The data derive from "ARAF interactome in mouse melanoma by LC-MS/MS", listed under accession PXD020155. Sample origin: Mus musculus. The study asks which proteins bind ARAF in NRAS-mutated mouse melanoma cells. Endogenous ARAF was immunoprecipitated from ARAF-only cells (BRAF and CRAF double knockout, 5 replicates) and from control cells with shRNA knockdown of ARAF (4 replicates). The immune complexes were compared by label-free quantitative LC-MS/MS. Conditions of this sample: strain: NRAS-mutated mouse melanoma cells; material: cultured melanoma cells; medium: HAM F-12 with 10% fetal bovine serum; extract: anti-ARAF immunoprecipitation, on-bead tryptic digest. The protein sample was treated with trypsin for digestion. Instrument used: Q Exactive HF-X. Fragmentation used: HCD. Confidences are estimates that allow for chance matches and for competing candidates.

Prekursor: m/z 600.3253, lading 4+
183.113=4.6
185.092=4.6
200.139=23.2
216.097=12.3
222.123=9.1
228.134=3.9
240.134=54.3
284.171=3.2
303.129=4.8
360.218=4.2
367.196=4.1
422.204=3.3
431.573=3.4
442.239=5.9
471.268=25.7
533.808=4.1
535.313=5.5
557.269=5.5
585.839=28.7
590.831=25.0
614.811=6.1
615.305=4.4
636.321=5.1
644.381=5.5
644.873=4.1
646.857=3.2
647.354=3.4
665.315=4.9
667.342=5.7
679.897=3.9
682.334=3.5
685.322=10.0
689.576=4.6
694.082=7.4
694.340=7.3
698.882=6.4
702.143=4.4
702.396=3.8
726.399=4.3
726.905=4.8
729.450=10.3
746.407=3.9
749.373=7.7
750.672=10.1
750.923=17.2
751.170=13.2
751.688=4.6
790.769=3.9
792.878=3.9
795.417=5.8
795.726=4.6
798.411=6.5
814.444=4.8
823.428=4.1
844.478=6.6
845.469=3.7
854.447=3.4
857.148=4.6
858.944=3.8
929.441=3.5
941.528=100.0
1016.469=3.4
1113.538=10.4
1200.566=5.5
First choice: ARRILAGLGFDPEMQNRPTQK - 60%
Assignments: y4-H2O^2+ = 228.134; y9-H2O^2+ = 557.269; b11^2+ = 585.839; y10^2+ = 614.811; b13^2+ = 698.882; y6-NH3 = 726.399; y7-NH3 = 854.447; y9-H2O = 1113.538
Further peaks fit a co-eluting peptide: TNSPSISPSMLSNAEHK (3+), giving b2 = 216.097; y2 = 284.171; b3 = 303.129; y6 = 685.322; y7 = 798.411; y11 = 1200.566